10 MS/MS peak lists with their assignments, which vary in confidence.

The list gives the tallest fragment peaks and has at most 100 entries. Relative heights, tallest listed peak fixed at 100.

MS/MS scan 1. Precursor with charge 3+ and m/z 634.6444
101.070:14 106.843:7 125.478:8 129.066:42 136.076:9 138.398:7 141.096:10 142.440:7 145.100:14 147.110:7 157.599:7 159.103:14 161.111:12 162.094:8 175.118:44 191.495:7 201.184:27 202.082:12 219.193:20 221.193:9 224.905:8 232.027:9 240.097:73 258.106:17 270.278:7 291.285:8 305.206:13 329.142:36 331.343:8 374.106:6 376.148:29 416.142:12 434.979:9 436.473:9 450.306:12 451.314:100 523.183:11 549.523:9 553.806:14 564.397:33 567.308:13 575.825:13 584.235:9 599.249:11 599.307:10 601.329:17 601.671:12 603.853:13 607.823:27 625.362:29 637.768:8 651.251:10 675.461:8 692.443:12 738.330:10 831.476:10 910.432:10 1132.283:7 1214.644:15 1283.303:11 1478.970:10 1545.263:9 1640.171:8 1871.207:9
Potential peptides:
1) [Acetyl]-SQASNSAPYDM[Oxidation]QIK[iTRAQ8plex] (0.90)
PTMs: acetylation on the N-terminus, oxidation on M11 and an iTRAQ 8-plex tag on K14; Residues the ladder does not order: S1-Q2, S4-A7, P8-Q12
Fragment matches: y(1) (451.314), y(2) (564.397), y(7)++ (607.823), b(2) (258.106), b(3) (329.142), y(7)-NH3++ (599.307), b(2)-H2O (240.097), int. PYD (376.148), int. PYDM[Oxidation] (523.183), imm. Q (101.070), imm. Y (136.076)

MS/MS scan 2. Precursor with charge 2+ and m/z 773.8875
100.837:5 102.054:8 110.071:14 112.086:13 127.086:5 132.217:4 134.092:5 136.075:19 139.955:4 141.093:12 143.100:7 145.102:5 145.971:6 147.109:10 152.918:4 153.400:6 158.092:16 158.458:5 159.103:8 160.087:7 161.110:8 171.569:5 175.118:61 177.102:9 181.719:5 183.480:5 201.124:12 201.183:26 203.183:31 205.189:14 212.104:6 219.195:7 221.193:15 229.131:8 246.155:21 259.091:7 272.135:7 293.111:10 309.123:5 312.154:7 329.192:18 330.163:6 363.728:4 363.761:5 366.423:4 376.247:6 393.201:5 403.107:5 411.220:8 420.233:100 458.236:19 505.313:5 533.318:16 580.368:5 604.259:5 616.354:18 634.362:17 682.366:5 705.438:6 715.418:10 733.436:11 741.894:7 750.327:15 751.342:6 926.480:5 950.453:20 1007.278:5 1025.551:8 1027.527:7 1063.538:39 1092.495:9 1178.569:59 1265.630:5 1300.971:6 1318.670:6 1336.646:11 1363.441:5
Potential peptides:
1) [iTRAQ8plex]-DITVYEEM[Oxidation]AR (0.99)
PTMs: an iTRAQ 8-plex tag on the N-terminus and oxidation on M8; Residues the ladder does not order: Y5-E6, E7-M8
Fragment matches: y(1) (175.118), y(2) (246.155), b(1) (420.233), b(2) (533.318), b(3) (634.362), b(4) (733.436), b(6) (1025.551), y(1)-NH3 (158.092), y(2)-NH3 (229.131), y(3)-CH4SO (329.192), y(4)-CH4SO (458.236), y(8)-CH4SO (950.453), y(9)-CH4SO (1063.538), b(3)-H2O (616.354), b(4)-H2O (715.418), a(4) (705.438), imm. E (102.054), imm. R-NH3 (112.086), imm. Y (136.075)

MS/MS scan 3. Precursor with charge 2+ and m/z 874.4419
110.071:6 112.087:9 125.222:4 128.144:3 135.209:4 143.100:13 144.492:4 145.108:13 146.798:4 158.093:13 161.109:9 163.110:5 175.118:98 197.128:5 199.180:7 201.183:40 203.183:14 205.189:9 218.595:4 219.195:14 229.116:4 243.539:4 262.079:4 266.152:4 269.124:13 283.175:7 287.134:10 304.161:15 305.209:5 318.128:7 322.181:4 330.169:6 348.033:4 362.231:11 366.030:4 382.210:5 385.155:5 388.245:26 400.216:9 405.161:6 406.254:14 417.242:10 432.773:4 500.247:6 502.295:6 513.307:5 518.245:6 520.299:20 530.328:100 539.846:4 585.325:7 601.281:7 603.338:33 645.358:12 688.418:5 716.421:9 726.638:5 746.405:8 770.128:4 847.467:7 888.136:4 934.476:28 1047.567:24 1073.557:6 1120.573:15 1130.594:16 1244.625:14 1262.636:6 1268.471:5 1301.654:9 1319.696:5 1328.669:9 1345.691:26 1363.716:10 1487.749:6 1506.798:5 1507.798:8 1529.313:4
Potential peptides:
1) [iTRAQ8plex]-TNT[Phospho]LSTTDLIER (0.99)
PTMs: an iTRAQ 8-plex tag on the N-terminus and phosphorylation on T3; Residues the ladder does not order: none
Fragment matches: y(1) (175.118), y(2) (304.161), y(3) (417.242), y(4) (530.328), y(5) (645.358), y(6) (746.405), y(7) (847.467), y(8) (934.476), y(9) (1047.567), b(1) (406.254), b(2) (520.299), y(1)-NH3 (158.093), y(2)-NH3 (287.134), y(3)-NH3 (400.216), y(4)-NH3 (513.307), y(10)-H3PO4 (1130.594), y(11)-H3PO4 (1244.625), b(2)-H2O (502.295), b(3)-H3PO4 (603.338), b(4)-H3PO4 (716.421), b(8)-H3PO4 (1120.573), int. DL (229.116), int. TTD (318.128), int. STTD (405.161), imm. R-NH3 (112.087), intact tag (305.209)

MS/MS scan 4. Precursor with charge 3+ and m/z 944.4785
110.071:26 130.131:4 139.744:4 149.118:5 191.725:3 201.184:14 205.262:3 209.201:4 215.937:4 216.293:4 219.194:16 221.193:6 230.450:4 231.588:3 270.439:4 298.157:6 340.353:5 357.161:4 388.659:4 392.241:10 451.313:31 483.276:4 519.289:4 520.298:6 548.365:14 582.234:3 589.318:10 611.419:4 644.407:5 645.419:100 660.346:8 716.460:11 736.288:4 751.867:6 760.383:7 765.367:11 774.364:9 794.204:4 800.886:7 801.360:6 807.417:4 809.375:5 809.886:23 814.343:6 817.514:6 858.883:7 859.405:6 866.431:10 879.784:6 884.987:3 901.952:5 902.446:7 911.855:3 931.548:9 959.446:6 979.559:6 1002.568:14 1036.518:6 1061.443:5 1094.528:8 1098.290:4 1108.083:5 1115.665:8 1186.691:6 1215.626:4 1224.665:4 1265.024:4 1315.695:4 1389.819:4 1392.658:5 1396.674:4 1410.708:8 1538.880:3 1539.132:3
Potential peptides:
1) [iTRAQ8plex]-SQS[Phospho]AFTADTQSHAIANTAPPK[iTRAQ8plex] (0.95)
PTMs: an iTRAQ 8-plex tag on the N-terminus, phosphorylation on S3 and an iTRAQ 8-plex tag on K21; Residues the ladder does not order: S3-T9, Q10-H12
Fragment matches: y(1) (451.313), y(2) (548.365), y(3) (645.419), y(4) (716.460), y(5) (817.514), y(6) (931.548), y(7) (1002.568), y(8) (1115.665), y(9) (1186.691), y(12) (1538.880), b(1) (392.241), b(2) (520.298), b(13)++ (858.883), b(3)-H3PO4 (589.318), b(4)-H3PO4 (660.346), b(5)-H3PO4 (807.417), b(8)-H3PO4 (1094.528), b(12)-H3PO4++ (774.364), b(12)-H2O++ (814.343), b(13)-H3PO4++ (809.886), b(14)-H3PO4++ (866.431), b(15)-H3PO4++ (901.952), imm. H (110.071), b(15)-H3PO4++ M+1 (902.446)

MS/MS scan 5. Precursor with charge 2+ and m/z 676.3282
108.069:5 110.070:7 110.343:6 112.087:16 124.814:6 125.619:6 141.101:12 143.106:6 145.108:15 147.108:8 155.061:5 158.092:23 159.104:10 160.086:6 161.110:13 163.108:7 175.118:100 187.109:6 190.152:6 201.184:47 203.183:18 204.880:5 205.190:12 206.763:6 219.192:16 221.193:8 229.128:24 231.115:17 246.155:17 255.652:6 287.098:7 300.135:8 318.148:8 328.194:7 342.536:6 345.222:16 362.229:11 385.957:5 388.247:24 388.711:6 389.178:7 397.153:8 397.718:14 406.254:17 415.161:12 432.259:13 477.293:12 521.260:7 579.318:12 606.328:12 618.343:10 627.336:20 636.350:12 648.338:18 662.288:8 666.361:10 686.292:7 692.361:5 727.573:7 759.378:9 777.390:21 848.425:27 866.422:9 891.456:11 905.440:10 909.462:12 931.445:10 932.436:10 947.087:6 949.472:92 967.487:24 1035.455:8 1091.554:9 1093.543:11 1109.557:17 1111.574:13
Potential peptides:
1) [iTRAQ8plex]-TAES[Phospho]FSVAR (0.90)
2) [iTRAQ8plex]-TAESFS[Phospho]VAR (0.05)
PTMs: an iTRAQ 8-plex tag on the N-terminus and phosphorylation on S4; Residues the ladder does not order: none
Fragment matches (first sequence): y(1) (175.118), y(2) (246.155), y(3) (345.222), y(4) (432.259), y(5) (579.318), b(1) (406.254), b(2) (477.293), b(3) (606.328), y(1)-NH3 (158.092), y(2)-NH3 (229.128), y(3)-NH3 (328.194), y(6)-H3PO4 (648.338), y(7)-H3PO4 (777.390), y(8)-H3PO4 (848.425), b(6)-H3PO4 (909.462), parent-H3PO4++ (627.336), imm. R-NH3 (112.087)

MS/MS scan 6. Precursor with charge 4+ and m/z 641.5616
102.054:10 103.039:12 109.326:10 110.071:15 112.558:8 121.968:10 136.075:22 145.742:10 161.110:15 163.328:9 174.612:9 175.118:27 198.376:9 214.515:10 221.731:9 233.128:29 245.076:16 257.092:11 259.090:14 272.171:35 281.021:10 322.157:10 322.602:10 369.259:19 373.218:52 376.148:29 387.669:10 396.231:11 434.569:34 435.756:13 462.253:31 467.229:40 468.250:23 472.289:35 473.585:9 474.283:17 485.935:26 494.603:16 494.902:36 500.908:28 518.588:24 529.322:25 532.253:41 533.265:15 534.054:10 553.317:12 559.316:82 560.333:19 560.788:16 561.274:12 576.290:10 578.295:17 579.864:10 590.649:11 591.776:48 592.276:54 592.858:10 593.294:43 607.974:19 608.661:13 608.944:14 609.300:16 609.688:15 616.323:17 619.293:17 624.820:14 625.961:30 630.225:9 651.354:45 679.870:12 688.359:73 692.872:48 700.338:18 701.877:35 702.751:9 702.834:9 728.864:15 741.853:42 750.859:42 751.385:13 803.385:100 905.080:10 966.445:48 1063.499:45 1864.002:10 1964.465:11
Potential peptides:
1) [iTRAQ8plex]-K[iTRAQ8plex]NS[Phospho]HEDTPYDESVTPR (0.99)
PTMs: an iTRAQ 8-plex tag on the N-terminus, an iTRAQ 8-plex tag on K1 and phosphorylation on S3; Residues the ladder does not order: N2-D6
Fragment matches: y(1) (175.118), y(2) (272.171), y(3) (373.218), y(4) (472.289), y(5) (559.316), y(6) (688.359), y(7) (803.385), y(8) (966.445), y(9) (1063.499), y(9)++ (532.253), b(1)++ (369.259), b(6)++ (700.338), b(6)+++ (467.229), b(7)++ (750.859), b(7)+++ (500.908), b(8)+++ (533.265), b(10)+++ (625.961), b(4)-H3PO4++ (529.322), b(6)-H3PO4++ (651.354), b(7)-H3PO4++ (701.877), b(7)-H2O++ (741.853), int. ED (245.076), int. PYD (376.148), imm. E (102.054), imm. H (110.071), imm. Y (136.075)

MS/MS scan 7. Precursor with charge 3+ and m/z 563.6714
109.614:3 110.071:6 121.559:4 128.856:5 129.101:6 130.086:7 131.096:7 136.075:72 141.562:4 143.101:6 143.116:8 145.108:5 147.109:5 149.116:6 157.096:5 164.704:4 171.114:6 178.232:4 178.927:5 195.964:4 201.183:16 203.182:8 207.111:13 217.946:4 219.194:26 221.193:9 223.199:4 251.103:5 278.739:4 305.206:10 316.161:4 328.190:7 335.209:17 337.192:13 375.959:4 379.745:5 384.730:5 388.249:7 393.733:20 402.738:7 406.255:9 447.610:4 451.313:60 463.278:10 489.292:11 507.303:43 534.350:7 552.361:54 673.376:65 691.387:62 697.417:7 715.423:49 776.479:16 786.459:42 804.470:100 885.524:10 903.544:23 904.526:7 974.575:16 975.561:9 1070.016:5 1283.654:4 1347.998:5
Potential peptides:
1) [iTRAQ8plex]-TTPSIVAYTK[iTRAQ8plex] (0.99)
PTMs: an iTRAQ 8-plex tag on the N-terminus and an iTRAQ 8-plex tag on K10; Residues the ladder does not order: P3-S4
Fragment matches: y(1) (451.313), y(2) (552.361), y(3) (715.423), y(4) (786.459), y(4)++ (393.733), y(5) (885.524), b(1) (406.255), b(2) (507.303), b(4) (691.387), b(5) (804.470), b(6) (903.544), b(7) (974.575), y(2)-H2O (534.350), y(3)-H2O (697.417), y(4)-H2O++ (384.730), b(2)-H2O (489.292), b(4)-H2O (673.376), a(5) (776.479), imm. Y (136.075)

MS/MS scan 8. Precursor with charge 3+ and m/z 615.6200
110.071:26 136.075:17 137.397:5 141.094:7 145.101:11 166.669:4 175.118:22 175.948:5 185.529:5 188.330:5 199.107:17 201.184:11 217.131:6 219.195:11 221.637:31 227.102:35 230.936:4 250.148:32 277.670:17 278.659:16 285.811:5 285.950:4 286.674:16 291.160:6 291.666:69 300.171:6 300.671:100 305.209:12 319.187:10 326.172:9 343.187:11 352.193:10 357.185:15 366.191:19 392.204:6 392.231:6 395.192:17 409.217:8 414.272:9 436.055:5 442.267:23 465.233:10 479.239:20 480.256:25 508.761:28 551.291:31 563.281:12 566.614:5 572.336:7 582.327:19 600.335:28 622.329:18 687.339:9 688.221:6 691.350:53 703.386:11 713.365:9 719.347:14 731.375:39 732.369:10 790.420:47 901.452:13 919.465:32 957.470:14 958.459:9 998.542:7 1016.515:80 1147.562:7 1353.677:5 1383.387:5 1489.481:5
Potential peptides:
1) [iTRAQ8plex]-HGTMPEVS[Phospho]AAASFR (0.90)
PTMs: an iTRAQ 8-plex tag on the N-terminus and phosphorylation on S8; Residues the ladder does not order: P5-E6, V7-S8, S12-F13
Fragment matches: y(1) (175.118), y(3) (409.217), y(4) (480.256), y(5) (551.291), y(6) (622.329), b(1) (442.267), b(1)++ (221.637), b(2)++ (250.148), b(3) (600.335), b(3)++ (300.671), b(4) (731.375), b(4)++ (366.191), b(6) (957.470), b(6)++ (479.239), y(7)-H3PO4 (691.350), y(8)-H3PO4 (790.420), y(9)-H3PO4 (919.465), y(10)-H3PO4 (1016.515), y(10)-H3PO4++ (508.761), y(11)-H3PO4 (1147.562), b(3)-H2O (582.327), b(3)-H2O++ (291.666), b(4)-H2O (713.365), b(4)-H2O++ (357.185), b(8)-H3PO4++ (563.281), a(1) (414.272), a(3) (572.336), a(4) (703.386), int. PE-CO (199.107), int. PE (227.102), imm. H (110.071), intact tag (305.209)

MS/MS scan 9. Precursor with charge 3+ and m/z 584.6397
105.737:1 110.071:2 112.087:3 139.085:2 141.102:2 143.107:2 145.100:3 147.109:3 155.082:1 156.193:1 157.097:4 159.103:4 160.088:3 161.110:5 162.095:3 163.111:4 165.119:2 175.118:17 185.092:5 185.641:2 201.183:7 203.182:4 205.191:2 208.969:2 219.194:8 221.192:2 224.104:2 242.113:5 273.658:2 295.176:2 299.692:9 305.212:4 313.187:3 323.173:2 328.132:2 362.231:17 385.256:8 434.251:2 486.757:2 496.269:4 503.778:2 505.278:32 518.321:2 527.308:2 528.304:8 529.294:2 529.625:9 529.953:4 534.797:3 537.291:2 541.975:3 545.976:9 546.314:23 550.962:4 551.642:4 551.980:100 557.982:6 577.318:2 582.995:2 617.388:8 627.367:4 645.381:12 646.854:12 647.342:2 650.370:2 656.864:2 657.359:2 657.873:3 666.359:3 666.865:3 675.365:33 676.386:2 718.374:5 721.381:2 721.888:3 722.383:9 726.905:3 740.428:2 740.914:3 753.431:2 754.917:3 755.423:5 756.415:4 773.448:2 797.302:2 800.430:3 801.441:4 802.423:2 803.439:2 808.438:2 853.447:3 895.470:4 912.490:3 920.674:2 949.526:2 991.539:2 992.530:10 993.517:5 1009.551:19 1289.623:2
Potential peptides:
1) [iTRAQ8plex]-GPSVPSTGS[Phospho]GRPLR (0.50)
2) [iTRAQ8plex]-GPSVPS[Phospho]TGSGRPLR (0.35)
3) [iTRAQ8plex]-GPSVPST[Phospho]GSGRPLR (0.10)
Fragment matches (first sequence): y(1) (175.118), y(3) (385.256), y(5)++ (299.692), b(1) (362.231), b(3) (546.314), b(4) (645.381), y(9)-H3PO4 (912.490), y(10)-H3PO4 (1009.551), y(10)-H3PO4++ (505.278), y(13)-H3PO4++ (646.854), b(3)-H2O (528.304), b(4)-H2O (627.367), a(3) (518.321), a(4) (617.388), parent-H3PO4+++ (551.980), int. PS-CO (157.097), int. PS (185.092), imm. R-NH3 (112.087), intact tag (305.212)

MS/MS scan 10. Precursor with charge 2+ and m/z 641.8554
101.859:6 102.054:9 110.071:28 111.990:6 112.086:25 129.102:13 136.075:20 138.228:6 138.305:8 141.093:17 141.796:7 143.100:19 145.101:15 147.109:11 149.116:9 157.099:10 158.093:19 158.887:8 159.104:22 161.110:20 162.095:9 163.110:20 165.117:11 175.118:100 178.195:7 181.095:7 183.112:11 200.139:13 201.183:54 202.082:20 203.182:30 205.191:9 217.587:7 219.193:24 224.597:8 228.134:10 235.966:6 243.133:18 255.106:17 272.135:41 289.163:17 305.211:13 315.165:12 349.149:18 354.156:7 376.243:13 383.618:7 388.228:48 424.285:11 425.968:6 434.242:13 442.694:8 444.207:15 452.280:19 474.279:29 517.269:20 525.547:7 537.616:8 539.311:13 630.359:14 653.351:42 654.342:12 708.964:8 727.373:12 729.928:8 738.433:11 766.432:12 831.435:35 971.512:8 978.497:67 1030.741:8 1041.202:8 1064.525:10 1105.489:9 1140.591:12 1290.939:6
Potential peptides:
1) [iTRAQ8plex]-FSNIEVNR (0.99)
PTMs: an iTRAQ 8-plex tag on the N-terminus; Residues the ladder does not order: none
Fragment matches: y(1) (175.118), y(2) (289.163), y(3) (388.228), y(4) (517.269), y(5) (630.359), y(7) (831.435), b(1) (452.280), b(2) (539.311), b(3) (653.351), b(4) (766.432), y(1)-NH3 (158.093), y(2)-NH3 (272.135), y(6)-NH3 (727.373), a(1) (424.285), int. SNI (315.165), int. SNIE (444.207), imm. E (102.054), imm. R-NH3 (112.086), intact tag (305.211)

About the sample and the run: The sample comes from Phaeodactylum tricornutum. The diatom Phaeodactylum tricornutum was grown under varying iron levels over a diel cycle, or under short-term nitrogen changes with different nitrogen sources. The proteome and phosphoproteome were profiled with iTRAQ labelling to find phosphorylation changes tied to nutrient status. Digestion protease: trypsin. MS instrument: LTQ Orbitrap Velos.